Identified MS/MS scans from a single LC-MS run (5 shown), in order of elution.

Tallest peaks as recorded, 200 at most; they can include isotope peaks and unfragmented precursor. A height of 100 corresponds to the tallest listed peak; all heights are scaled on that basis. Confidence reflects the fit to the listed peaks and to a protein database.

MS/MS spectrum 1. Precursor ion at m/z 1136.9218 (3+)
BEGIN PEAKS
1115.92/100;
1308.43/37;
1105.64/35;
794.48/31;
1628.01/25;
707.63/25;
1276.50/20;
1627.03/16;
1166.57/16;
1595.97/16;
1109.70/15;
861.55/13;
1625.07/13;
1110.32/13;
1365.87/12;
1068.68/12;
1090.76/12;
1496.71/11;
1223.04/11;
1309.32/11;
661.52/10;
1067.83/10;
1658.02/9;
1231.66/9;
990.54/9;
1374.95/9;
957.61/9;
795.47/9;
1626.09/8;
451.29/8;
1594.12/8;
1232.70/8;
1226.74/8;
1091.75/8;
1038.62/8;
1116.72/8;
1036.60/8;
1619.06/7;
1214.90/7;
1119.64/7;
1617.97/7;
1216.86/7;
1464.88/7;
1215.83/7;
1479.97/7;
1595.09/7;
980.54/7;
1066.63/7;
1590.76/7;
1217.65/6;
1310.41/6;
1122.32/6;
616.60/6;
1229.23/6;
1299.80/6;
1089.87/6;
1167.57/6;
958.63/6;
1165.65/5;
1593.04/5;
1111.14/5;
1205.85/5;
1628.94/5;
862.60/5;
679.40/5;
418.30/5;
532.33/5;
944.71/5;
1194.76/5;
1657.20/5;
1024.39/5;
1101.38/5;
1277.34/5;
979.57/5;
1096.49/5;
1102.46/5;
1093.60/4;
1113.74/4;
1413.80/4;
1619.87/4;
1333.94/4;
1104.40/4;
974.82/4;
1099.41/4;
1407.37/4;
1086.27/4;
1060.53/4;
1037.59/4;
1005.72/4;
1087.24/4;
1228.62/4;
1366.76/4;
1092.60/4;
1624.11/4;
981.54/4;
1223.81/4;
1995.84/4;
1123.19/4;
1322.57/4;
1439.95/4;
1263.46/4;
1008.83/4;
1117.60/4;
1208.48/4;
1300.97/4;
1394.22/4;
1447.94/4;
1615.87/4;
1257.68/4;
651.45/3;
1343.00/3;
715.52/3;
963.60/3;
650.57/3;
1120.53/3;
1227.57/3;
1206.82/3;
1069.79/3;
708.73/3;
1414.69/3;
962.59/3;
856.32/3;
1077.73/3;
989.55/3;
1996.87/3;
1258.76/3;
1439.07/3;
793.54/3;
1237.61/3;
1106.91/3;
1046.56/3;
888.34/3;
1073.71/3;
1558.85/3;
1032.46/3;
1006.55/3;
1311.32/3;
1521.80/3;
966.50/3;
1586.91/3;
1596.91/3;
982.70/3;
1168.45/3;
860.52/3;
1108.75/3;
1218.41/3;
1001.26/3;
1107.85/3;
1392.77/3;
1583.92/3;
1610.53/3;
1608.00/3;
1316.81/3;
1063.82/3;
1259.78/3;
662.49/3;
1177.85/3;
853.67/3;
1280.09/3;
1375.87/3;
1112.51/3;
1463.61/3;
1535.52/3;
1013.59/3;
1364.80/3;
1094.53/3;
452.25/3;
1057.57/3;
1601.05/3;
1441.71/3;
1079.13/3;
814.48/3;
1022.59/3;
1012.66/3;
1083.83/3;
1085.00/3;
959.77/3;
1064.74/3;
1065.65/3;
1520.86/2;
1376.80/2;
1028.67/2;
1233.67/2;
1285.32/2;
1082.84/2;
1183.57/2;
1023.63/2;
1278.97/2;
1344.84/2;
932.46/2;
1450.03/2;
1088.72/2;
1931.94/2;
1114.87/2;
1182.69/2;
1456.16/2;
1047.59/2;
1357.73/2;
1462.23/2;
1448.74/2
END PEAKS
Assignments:
451.29 → y1 +K[TMTpro]
661.52 → y3 +PL
860.52 → y5 +AQ
957.61 → y6 +P
1413.80 → y9 +NWR
707.63 → y9 2+
1628.01 → y11 +VD
1308.43 → y20 2+
1496.71 → y23 2+ +NFN[Deamidated]
418.30 → b1 +[TMTpro]-L
532.33 → b2 +N
679.40 → b3 +F
794.48 → b4 +N[Deamidated]
980.54 → b6 +GE
1166.57 → b8 +GE
1392.77 → b10 +PE
1521.80 → b11 +E
1226.74 → b18 2+
1374.95 → b21 2+ +PAQ
1365.87 → y21 2+ or b21-H2O 2+
452.25 → y1 M+1
795.47 → b4 M+1
958.63 → y6 M+1
981.54 → b6 M+1
1167.57 → b8 M+1
1414.69 → y9 M+1
1628.94 → y11 M+1
Best hit: [TMTpro]-LNFN[Deamidated]GEGEPEELM[Oxidation]VDNWRPAQPLK[TMTpro] - high, 90%
Intensity explained: 23%

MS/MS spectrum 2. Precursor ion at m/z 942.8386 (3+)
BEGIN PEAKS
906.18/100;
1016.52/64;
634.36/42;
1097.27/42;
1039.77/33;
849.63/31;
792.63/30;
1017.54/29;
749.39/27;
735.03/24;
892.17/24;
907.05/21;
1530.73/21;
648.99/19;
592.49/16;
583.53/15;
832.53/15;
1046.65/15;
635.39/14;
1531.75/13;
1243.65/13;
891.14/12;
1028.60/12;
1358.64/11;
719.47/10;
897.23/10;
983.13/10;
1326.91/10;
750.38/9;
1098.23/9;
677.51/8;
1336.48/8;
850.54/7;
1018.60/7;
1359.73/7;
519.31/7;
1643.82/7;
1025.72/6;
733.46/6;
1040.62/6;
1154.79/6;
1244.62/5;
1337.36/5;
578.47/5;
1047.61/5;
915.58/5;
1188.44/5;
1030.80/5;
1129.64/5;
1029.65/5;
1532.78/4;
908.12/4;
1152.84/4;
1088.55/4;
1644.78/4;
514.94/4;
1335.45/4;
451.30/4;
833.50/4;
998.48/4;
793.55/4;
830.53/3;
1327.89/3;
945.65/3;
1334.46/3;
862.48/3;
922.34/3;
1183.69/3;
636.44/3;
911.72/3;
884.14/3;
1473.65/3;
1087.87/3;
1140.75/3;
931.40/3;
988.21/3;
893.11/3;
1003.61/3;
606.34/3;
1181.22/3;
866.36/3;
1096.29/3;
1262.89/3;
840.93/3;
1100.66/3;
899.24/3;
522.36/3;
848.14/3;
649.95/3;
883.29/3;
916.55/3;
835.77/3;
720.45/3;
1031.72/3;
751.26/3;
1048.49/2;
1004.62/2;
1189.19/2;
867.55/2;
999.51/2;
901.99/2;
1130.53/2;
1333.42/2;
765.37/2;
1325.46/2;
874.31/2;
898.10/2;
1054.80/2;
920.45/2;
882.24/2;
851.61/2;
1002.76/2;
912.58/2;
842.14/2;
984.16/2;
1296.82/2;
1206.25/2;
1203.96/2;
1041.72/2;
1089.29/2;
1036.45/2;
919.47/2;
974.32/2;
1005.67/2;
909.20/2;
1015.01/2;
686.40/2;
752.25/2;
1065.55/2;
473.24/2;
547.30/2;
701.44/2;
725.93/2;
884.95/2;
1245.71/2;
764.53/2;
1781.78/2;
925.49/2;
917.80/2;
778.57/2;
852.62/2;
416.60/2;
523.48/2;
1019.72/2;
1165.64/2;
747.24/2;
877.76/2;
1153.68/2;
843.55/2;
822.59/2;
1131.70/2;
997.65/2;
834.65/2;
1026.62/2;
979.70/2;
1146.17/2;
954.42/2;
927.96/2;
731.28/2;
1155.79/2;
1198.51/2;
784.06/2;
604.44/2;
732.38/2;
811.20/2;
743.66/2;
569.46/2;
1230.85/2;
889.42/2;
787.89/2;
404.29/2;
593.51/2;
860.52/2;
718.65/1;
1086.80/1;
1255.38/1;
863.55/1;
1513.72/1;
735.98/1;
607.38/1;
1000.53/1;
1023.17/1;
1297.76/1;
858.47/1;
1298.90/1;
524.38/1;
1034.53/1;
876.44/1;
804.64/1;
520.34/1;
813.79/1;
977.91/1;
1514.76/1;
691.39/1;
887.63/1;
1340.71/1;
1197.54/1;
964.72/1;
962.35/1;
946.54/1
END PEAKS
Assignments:
634.36 → y5
749.39 → y6 +N[Deamidated]
862.48 → y7 +I
1016.52 → y9 +PG
1129.64 → y10 +L
1243.65 → y11 +N
1358.64 → y12 +D
1473.65 → y13 +D
1530.73 → y14 +G
1643.82 → y15 +I
891.14 → y16 2+ +H
1154.79 → y21 2+
519.31 → b2 +[TMTpro]-VD
606.34 → b3 +S
719.47 → b4 +I
832.53 → b5 +L
945.65 → b6 +L
1046.65 → b7 +T
1183.69 → b8 +H
592.49 → b8 2+
1296.82 → b9 +I
648.99 → b9 2+
735.03 → b11 2+ +GD
792.63 → b12 2+ +D
849.63 → b13 2+ +N
906.18 → b14 2+ +L
983.13 → b16 2+ +PG
1039.77 → b17 2+ +I
1097.27 → b18 2+ +N[Deamidated]
1140.75 → b19 2+ +S
1206.25 → b20 2+ +M
1326.91 → b22 2+ +LQ
1028.60 → b7-H2O
583.53 → b8-H2O 2+
897.23 → b14-H2O 2+
520.34 → b2 M+1
607.38 → b3 M+1
635.39 → y5 M+1
720.45 → b4 M+1
750.38 → y6 M+1
833.50 → b5 M+1
863.55 → y7 M+1
946.54 → b6 M+1
1017.54 → y9 M+1
1029.65 → b7-H2O M+1
1047.61 → b7 M+1
1130.53 → y10 M+1
1244.62 → y11 M+1
1297.76 → b9 M+1
1359.73 → y12 M+1
1531.75 → y14 M+1
1644.78 → y15 M+1
Best hit: [TMTpro]-VDSILLTHIGDDNLPGIN[Deamidated]SMLQR - very high, 98%
Intensity explained: 64%

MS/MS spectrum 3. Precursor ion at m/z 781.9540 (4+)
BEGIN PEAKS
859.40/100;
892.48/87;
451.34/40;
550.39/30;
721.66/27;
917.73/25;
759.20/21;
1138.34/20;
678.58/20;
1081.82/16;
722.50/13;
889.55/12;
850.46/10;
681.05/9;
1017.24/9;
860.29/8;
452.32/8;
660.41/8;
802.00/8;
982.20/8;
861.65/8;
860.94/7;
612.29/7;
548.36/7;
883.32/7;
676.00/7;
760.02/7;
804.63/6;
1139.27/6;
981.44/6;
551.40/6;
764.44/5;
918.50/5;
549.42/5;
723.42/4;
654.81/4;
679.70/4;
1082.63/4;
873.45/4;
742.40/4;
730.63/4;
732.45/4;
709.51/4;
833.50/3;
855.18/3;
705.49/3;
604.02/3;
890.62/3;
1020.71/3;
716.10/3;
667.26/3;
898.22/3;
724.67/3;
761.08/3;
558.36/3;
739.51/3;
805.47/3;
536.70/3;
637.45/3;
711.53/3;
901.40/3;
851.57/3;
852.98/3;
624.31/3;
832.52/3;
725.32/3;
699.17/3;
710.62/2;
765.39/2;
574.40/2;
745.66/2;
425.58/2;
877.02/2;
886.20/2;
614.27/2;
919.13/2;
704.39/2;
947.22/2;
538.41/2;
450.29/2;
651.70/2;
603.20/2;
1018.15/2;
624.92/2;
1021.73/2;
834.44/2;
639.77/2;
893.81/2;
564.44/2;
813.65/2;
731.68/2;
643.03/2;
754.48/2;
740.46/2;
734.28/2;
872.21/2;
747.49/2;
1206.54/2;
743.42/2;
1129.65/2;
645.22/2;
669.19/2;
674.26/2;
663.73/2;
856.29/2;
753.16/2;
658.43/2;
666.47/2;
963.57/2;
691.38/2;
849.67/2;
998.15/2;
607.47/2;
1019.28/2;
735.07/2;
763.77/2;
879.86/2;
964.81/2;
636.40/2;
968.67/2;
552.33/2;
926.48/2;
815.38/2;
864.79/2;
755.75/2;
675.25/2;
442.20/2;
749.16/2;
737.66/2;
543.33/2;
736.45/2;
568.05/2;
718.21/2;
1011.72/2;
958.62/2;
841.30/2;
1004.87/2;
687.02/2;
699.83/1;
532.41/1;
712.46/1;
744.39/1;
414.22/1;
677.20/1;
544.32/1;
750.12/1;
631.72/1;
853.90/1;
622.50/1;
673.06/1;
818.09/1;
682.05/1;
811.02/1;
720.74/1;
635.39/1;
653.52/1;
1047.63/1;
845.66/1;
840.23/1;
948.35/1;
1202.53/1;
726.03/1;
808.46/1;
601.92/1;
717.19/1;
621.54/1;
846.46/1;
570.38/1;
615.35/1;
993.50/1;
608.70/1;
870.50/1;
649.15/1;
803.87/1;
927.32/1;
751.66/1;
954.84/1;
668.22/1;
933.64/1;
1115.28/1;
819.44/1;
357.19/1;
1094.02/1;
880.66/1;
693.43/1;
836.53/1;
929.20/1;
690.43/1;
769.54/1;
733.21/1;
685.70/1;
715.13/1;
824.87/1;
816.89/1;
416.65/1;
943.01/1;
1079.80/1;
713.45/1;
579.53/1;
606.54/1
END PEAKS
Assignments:
451.34 → y1 +K[TMTpro]
550.39 → y2 +V
850.46 → y5 +QN[Deamidated]G
917.73 → b10 2+
1017.24 → b12 2+ +QA
1081.82 → b13 2+ +E
1138.34 → b14 2+ +I
452.32 → y1 M+1
551.40 → y2 M+1
851.57 → y5 M+1
Best hit: [TMTpro]-EIEELK[TMTpro]QELIQAEIQN[Deamidated]GVK[TMTpro] - very high, 98%
Intensity explained: 19%

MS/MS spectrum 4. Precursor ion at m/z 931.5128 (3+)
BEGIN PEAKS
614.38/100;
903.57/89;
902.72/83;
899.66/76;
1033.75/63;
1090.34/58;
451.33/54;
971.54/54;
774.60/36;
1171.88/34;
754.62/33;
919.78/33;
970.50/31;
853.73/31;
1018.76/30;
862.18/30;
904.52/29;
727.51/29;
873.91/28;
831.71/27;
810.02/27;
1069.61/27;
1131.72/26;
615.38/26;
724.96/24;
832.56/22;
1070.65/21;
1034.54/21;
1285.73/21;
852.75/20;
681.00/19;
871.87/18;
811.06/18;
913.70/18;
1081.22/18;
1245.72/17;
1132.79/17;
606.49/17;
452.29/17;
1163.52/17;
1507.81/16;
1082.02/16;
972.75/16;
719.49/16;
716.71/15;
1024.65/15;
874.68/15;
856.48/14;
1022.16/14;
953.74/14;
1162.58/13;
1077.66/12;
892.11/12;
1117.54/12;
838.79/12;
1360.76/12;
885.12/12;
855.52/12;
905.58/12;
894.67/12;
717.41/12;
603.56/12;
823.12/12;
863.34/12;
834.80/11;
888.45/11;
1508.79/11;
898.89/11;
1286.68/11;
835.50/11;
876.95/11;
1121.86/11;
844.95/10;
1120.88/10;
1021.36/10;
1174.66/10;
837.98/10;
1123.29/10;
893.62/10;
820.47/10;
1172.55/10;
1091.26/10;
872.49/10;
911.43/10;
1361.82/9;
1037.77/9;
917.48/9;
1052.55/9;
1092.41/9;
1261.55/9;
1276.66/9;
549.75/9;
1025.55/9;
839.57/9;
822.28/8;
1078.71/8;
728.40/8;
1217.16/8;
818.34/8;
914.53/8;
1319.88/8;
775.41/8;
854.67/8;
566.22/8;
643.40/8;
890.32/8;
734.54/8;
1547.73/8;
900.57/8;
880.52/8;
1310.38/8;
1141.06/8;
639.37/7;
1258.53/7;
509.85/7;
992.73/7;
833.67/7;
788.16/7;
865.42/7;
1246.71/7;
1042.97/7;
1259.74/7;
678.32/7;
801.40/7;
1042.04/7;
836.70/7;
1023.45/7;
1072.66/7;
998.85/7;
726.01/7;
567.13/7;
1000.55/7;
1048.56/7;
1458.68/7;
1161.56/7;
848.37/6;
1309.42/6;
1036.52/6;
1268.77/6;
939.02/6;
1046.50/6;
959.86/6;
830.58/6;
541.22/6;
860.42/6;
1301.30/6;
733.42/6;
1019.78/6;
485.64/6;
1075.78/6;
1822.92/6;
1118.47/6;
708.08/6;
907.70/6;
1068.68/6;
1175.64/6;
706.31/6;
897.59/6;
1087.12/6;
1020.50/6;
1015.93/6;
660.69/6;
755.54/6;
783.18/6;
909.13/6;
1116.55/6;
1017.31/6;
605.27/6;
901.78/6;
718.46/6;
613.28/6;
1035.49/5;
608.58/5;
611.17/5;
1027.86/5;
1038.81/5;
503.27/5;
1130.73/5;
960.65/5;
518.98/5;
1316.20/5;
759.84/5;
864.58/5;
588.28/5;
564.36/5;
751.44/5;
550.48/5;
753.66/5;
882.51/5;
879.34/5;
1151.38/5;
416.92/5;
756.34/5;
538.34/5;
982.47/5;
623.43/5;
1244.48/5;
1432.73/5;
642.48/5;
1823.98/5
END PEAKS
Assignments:
451.33 → y1 +K[TMTpro]
614.38 → y2 +Y
727.51 → y3 +I
856.48 → y4 +E
971.54 → y5 +N[Deamidated]
1070.65 → y6 +V
1285.73 → y8 +NT
1432.73 → y9 +F
1547.73 → y10 +D
774.60 → y10 2+
831.71 → y11 2+ +N
888.45 → y12 2+ +I
1037.77 → y15 2+ +LAD
606.49 → b3 +[TMTpro]-TTV
719.49 → b4 +L
903.57 → b6 +LA
1018.76 → b7 +D
1131.72 → b8 +I
1245.72 → b9 +N
623.43 → b9 2+
1360.76 → b10 +D
681.00 → b10 2+
1507.81 → b11 +F
754.62 → b11 2+
862.18 → b13 2+ +NT
911.43 → b14 2+ +V
1033.75 → b16 2+ +N[Deamidated]E
1090.34 → b17 2+ +I
1171.88 → b18 2+ +Y
902.72 → b14-H2O 2+
1024.65 → b16-H2O 2+
1081.22 → b17-H2O 2+
1162.58 → b18-H2O 2+
452.29 → y1 M+1
615.38 → y2 M+1
728.40 → y3 M+1
904.52 → b6 M+1
1019.78 → b7 M+1
1132.79 → b8 M+1
1246.71 → b9 M+1
1286.68 → y8 M+1
1361.82 → b10 M+1
1508.79 → b11 M+1
Best hit: [TMTpro]-TTVLLADINDFNTVN[Deamidated]EIYK[TMTpro] - high, 95%
Intensity explained: 43%

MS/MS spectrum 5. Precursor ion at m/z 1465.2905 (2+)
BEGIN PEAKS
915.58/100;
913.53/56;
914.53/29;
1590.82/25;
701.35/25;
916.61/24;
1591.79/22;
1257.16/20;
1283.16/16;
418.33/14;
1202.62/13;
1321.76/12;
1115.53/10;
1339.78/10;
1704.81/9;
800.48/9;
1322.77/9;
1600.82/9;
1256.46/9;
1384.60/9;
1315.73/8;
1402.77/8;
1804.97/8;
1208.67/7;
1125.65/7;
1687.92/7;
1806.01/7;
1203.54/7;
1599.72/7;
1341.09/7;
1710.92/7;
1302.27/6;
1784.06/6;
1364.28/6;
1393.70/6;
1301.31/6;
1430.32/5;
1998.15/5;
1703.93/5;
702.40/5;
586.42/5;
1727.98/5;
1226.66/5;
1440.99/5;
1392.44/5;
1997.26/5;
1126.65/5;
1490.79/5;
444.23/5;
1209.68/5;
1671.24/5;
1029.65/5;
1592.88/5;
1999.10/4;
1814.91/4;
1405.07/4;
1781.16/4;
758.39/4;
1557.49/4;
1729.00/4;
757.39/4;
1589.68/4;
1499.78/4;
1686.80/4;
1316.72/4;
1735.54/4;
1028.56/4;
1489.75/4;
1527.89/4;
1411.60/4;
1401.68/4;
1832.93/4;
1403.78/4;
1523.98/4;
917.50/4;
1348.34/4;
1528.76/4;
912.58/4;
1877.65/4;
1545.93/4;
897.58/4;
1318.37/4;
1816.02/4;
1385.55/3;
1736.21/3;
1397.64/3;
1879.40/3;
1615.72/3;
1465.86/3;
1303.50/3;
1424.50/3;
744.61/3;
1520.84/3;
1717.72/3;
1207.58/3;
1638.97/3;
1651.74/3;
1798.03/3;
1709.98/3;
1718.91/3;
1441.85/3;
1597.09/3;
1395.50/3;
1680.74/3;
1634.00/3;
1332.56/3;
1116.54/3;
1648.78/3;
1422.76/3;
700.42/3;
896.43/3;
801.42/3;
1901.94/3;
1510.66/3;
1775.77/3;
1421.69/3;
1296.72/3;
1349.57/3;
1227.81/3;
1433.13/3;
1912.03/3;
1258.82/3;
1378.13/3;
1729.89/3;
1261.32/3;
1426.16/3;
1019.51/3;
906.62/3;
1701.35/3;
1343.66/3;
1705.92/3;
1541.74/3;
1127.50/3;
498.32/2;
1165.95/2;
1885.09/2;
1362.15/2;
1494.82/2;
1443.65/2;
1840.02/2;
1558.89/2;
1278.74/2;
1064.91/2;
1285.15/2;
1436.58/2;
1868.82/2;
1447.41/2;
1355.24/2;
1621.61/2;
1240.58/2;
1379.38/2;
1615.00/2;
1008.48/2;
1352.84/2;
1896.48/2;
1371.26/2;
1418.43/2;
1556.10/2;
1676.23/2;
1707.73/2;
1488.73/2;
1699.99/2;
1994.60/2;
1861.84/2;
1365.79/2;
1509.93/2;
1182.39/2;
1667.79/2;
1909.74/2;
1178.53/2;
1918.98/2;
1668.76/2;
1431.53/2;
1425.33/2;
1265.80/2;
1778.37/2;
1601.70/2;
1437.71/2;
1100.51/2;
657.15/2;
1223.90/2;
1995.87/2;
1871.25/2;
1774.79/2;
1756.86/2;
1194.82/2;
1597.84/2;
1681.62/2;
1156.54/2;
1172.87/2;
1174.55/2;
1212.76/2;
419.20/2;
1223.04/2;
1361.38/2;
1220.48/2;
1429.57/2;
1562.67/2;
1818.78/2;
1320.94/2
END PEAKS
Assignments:
444.23 → y4
757.39 → y7 +LTV
913.53 → y9 +GV
1028.56 → y10 +D
1115.53 → y11 +S
1202.62 → y12 +S
1315.73 → y13 +L
1402.77 → y14 +S
1489.75 → y15 +S
1590.82 → y16 +T
1703.93 → y17 +I
1804.97 → y18 +T
1256.46 → y25 2+
418.33 → b1 +[TMTpro]-I
586.42 → b3 +PA
701.35 → b4 +D
800.48 → b5 +V
915.58 → b6 +D
1125.65 → b8 +PL
1226.66 → b9 +T
1339.78 → b10 +I
1527.89 → b12 +TS
1615.00 → b13 +S
1727.98 → b14 +L
897.58 → b6-H2O
1208.67 → b9-H2O
1321.76 → b10-H2O
1422.76 → b11-H2O
1509.93 → b12-H2O
1709.98 → b14-H2O
419.20 → b1 M+1
702.40 → b4 M+1
801.42 → b5 M+1
914.53 → y9 M+1
916.61 → b6 M+1
1116.54 → y11 M+1
1126.65 → b8 M+1
1203.54 → y12 M+1
1209.68 → b9-H2O M+1
1227.81 → b9 M+1
1316.72 → y13 M+1
1322.77 → b10-H2O M+1
1403.78 → y14 M+1
1528.76 → b12 M+1
1591.79 → y16 M+1
1729.00 → b14 M+1
1806.01 → y18 M+1
Best hit: [TMTpro]-IPADVDPLTITSSLSSDGVLTVN[Deamidated]GPR - high, 95%
Intensity explained: 50%

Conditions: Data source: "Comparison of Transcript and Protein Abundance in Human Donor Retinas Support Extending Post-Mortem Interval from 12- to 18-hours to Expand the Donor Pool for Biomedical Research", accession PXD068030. The biological source of the sample is Homo sapiens. Sample details: material: retina (macular punch inferior to fovea); mixed in multiplex: post-mortem interval 12 h and 18 h, 7 donors; fraction: high pH fraction 27% acetonitrile. Digestion of the proteins employed trypsin. Instrument: Orbitrap Eclipse (fragmentation by CID). Fragment masses are of low resolution, good to about 0.5 m/z.